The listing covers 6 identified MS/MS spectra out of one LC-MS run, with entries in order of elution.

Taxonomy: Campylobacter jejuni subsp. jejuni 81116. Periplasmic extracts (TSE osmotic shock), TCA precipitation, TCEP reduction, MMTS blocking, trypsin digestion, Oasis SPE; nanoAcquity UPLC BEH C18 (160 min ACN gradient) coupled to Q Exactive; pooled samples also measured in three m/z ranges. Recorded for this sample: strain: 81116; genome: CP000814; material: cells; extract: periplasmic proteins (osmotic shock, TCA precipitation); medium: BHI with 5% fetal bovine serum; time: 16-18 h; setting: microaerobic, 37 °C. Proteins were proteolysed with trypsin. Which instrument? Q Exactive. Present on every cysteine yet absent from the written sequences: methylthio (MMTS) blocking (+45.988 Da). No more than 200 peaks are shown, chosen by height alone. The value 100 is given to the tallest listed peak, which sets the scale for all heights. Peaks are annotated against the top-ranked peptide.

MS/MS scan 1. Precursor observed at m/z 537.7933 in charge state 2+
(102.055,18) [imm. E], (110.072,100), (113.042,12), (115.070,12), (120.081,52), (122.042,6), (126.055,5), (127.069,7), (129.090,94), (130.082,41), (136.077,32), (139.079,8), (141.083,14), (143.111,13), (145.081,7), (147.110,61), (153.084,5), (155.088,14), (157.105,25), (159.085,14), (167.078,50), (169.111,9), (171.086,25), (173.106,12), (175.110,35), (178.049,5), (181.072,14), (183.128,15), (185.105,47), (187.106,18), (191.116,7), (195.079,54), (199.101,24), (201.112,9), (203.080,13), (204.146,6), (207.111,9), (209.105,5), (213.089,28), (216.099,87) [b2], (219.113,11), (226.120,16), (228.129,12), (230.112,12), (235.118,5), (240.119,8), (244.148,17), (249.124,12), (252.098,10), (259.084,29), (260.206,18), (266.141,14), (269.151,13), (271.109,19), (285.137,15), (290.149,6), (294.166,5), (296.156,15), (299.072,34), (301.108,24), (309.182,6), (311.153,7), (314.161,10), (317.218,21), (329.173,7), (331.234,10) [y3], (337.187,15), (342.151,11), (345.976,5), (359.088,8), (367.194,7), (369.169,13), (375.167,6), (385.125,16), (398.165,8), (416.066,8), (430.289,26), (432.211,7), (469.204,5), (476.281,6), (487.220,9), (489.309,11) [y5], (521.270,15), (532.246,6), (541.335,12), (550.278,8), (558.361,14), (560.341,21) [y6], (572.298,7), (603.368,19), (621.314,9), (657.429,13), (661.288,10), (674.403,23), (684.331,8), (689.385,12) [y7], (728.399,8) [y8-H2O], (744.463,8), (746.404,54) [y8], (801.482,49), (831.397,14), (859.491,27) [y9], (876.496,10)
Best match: TNLGEASAALK [high]
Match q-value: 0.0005

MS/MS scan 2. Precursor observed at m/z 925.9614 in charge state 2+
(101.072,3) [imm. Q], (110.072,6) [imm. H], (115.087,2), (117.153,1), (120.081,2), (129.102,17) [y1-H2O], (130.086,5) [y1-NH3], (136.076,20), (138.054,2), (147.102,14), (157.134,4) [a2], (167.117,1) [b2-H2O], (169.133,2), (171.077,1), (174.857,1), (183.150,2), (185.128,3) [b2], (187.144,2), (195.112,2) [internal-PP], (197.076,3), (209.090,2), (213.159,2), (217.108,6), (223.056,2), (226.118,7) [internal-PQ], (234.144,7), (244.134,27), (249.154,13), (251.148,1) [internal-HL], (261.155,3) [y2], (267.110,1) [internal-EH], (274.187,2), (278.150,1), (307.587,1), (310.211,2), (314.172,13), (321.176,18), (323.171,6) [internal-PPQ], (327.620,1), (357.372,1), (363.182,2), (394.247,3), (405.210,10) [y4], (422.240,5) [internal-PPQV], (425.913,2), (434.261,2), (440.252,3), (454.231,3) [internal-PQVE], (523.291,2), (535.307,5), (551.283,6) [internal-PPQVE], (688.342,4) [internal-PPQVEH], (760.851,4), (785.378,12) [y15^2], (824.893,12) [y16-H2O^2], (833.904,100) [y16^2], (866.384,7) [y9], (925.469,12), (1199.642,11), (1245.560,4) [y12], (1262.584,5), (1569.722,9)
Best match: ALPPQVEHLSASTDGSNK [high]
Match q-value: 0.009

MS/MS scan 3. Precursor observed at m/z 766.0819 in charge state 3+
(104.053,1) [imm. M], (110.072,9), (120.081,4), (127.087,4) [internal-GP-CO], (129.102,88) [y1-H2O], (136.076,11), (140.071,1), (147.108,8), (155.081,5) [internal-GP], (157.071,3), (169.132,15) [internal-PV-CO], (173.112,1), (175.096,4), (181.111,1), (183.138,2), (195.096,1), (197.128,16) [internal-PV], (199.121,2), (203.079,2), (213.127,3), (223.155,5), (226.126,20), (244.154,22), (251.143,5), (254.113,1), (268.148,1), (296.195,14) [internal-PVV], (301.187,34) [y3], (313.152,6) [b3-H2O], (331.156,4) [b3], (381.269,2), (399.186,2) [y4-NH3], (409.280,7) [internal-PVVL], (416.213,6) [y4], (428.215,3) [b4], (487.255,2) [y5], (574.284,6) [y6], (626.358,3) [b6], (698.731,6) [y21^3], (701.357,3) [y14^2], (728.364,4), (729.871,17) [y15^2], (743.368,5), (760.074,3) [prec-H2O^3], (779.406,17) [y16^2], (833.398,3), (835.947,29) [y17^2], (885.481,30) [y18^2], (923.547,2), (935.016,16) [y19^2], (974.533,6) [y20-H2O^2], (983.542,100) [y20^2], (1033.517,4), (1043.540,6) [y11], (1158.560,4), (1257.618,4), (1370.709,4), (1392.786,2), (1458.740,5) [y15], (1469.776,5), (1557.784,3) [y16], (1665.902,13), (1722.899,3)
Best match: SDKPVVLVGAMRPSTAISADGPK [very high]
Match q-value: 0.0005

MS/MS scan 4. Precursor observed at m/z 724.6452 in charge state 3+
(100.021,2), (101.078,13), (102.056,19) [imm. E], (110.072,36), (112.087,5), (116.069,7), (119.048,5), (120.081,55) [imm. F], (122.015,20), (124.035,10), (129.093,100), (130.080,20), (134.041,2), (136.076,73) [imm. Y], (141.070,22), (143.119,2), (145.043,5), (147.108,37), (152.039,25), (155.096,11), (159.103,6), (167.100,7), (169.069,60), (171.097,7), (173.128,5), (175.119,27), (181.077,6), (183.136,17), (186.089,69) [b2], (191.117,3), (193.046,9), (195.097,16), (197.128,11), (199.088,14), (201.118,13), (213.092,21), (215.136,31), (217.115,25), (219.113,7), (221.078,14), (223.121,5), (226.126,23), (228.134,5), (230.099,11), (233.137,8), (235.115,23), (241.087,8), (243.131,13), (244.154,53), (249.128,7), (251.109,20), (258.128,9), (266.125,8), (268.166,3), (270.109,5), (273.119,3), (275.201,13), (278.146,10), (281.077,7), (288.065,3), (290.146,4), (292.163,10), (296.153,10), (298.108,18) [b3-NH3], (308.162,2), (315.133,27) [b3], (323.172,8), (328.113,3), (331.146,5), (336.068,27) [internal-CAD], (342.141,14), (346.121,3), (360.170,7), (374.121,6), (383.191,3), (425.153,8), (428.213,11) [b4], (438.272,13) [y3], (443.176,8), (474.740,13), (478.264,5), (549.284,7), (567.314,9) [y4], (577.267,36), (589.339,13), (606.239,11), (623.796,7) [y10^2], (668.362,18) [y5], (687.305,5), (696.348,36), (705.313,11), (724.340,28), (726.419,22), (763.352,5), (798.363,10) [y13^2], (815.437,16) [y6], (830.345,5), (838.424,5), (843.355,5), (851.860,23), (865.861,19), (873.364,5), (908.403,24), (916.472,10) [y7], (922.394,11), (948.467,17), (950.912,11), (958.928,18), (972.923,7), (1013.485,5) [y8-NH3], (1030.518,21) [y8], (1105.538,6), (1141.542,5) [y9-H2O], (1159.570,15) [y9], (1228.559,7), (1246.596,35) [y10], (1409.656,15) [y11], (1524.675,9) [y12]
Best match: GQELCADYSENTFTEYKK [very high]
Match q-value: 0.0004; Source protein: Vitamin D-binding protein (GC, Q3MHN5); Organism: Bos taurus

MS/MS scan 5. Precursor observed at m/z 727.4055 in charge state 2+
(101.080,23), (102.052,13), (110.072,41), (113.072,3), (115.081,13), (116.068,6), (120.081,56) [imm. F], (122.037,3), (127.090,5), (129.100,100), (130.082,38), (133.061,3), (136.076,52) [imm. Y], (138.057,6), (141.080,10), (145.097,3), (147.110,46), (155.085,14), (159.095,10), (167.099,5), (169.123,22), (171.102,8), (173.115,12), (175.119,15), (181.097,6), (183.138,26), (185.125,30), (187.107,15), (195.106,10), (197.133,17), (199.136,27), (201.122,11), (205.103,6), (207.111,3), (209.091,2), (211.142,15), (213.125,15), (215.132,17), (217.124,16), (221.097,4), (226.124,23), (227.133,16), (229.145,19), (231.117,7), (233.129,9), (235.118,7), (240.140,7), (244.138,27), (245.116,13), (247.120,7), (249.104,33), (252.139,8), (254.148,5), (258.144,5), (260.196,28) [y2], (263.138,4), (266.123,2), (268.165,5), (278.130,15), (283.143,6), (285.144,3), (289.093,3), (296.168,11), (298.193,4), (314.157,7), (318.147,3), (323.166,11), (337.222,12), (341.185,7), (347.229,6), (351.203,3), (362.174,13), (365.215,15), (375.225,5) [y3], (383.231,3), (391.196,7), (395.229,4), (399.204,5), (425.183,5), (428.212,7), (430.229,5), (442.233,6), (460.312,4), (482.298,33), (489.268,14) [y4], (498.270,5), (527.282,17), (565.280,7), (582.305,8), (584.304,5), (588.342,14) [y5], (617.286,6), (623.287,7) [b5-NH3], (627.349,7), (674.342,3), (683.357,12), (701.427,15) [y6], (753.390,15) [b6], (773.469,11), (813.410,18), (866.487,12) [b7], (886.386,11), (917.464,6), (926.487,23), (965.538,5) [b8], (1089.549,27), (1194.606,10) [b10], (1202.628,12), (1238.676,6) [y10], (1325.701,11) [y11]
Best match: KSFYNIIVNDLK [very high]
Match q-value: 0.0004; Source protein: Tol-Pal system protein TolB (tolB, Q9PJ14); Organism: Campylobacter jejuni

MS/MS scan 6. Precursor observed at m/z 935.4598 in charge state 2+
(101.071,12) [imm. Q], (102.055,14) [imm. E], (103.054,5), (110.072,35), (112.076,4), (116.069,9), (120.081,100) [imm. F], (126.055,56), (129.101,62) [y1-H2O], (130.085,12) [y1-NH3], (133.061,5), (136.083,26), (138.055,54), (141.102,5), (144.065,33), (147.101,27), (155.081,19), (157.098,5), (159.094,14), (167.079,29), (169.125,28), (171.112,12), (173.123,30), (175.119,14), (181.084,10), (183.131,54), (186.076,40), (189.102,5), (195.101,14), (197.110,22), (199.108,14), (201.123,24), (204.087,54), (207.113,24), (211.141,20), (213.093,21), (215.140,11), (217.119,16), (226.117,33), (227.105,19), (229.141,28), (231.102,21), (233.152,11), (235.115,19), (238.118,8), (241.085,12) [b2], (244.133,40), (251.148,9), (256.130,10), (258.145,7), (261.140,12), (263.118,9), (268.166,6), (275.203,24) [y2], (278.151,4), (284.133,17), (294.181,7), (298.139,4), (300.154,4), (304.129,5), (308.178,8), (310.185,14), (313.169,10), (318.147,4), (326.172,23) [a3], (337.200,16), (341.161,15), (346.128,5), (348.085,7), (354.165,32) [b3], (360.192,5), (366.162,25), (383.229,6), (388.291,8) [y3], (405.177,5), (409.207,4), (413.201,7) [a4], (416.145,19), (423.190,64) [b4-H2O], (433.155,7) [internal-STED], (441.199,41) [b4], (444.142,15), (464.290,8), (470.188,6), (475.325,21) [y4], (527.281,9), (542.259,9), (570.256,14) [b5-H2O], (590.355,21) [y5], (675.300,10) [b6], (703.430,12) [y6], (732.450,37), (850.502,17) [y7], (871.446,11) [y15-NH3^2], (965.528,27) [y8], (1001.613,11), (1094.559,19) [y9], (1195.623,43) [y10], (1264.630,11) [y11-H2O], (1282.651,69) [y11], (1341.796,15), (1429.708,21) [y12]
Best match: [-17.0265]-QELSFSTEDFIDSLKK [very high]
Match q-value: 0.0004